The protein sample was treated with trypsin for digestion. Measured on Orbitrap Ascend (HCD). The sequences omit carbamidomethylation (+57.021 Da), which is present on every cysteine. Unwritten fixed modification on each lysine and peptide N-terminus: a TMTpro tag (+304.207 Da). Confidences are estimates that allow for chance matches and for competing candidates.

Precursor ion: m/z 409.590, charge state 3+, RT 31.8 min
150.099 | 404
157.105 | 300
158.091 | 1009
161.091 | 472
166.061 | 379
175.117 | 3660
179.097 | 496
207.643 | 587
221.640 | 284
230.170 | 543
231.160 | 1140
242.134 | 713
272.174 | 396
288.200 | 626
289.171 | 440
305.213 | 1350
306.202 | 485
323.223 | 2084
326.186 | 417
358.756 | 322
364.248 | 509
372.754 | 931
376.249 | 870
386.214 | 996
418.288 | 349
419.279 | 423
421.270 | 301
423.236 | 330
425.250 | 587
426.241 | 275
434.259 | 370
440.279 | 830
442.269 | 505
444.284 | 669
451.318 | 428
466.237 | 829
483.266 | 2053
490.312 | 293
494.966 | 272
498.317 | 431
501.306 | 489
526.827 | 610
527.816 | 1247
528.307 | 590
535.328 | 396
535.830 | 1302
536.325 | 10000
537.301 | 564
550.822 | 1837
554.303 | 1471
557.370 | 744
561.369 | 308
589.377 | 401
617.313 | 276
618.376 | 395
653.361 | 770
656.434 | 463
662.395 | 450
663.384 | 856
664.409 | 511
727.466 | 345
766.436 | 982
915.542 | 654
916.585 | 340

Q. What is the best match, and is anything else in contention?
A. RIVAPPGGR (prob. 0.99)

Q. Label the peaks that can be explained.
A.
* 175.117 = y1
* 483.266 = y5
* 554.303 = y6
* 305.213 = cleaved tag
* 231.160 = b1^2+
* 158.091 = y1-NH3
* 386.214 = y4
* 372.754 = b4^2+
* 466.237 = y5-NH3
* 653.361 = y7
* 557.370 = b2-NH3
* 242.134 = y5^2+
* 526.827 = b8^2+
* 364.248 = b4-NH3^2+
* 656.434 = b3-NH3
* 498.317 = b7^2+
* 727.466 = b4-NH3